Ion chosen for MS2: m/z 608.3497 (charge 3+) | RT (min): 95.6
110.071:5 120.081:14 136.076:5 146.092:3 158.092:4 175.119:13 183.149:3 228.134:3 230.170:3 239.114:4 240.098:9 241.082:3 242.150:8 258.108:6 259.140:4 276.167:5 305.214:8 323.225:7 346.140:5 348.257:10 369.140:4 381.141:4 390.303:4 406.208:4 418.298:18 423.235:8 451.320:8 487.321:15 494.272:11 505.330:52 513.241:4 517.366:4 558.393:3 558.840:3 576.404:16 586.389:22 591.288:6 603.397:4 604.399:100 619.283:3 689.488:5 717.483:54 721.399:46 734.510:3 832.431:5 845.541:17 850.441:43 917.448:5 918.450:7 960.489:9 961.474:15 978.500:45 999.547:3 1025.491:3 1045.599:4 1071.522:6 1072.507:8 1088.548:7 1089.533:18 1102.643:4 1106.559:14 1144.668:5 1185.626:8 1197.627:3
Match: (+304.21)-LSVLQQELNAFTR (confident, 99%)
Theoretical neutral mass: 1822.0273 Da; Precursor mass error: -0.0 ppm; Cleavages seen: 11 of 12; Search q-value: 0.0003; Measured neutral mass: 1822.027 Da
Fragment annotation:
- 175.119: y1
- 276.167: y2
- 423.235: y3
- 494.272: y4
- 721.399: y6
- 850.441: y7
- 978.500: y8
- 1106.559: y9
- 418.298: b1
- 505.330: b2
- 604.399: b3
- 717.483: b4
- 845.541: b5
- 1102.643: b7
- 158.092: y1-NH3
- 259.140: y2-NH3
- 406.208: y3-NH3
- 591.288: y5-NH3
- 832.431: y7-H2O
- 960.489: y8-H2O
- 961.474: y8-NH3
- 1088.548: y9-H2O
- 1089.533: y9-NH3
- 487.321: b2-H2O
- 586.389: b3-H2O
- 390.303: a1
- 576.404: a3
- 689.488: a4
- 228.134: internal-LN
- 240.098: internal-QE-H2O
- 242.150: internal-LQ
- 258.108: internal-QE
- 120.081: imm(F)
- 305.214: cleaved tag

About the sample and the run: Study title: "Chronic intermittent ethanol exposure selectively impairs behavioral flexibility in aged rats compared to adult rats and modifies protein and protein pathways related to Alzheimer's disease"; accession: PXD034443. Source organism: Rattus norvegicus. Recorded for this sample: material: hippocampus; time: aged (70 weeks old at start); tmt mix: ethanol gavage and water gavage rats; fraction: 13. Enzymatic digestion was performed using trypsin. The mass spectrometer was Q Exactive HF.